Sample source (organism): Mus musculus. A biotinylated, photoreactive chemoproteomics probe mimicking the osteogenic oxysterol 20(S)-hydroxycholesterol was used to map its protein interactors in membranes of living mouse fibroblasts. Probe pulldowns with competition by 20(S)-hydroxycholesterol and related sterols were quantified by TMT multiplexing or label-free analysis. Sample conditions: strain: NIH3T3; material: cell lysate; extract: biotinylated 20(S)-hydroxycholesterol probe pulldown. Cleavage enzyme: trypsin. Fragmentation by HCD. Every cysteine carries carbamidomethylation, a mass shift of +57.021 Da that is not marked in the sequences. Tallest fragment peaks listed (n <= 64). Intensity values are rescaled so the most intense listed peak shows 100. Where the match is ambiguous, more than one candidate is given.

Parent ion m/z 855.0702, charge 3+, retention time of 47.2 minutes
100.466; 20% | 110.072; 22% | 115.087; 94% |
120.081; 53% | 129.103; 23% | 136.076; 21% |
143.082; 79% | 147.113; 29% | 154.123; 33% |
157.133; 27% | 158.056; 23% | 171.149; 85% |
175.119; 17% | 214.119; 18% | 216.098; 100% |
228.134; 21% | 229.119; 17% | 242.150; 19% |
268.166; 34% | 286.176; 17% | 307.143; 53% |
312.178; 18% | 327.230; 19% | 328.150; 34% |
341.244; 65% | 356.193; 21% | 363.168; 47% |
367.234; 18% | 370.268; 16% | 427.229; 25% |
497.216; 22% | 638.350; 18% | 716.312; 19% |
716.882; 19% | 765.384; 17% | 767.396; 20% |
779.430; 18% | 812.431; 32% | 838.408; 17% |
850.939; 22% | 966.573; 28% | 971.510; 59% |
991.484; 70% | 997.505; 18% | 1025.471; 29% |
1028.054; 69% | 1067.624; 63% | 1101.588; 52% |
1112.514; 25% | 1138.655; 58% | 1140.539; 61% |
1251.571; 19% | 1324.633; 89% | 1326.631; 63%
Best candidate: [Carbamyl]-VVNAPIFHVNSDDPEAVM[Oxidation]YVCK (0.40)
Peak annotations: 110.07 Imm-H, 115.09 a1+, 120.08 Imm-F, 129.10 y1-H2O+, 136.08 Imm-Y, 143.08 b1+, 147.11 y1+, 242.15 b2+, 307.14 y2+, 356.19 b3+, 427.23 b4+, 716.31 y5+, 1112.51 y9+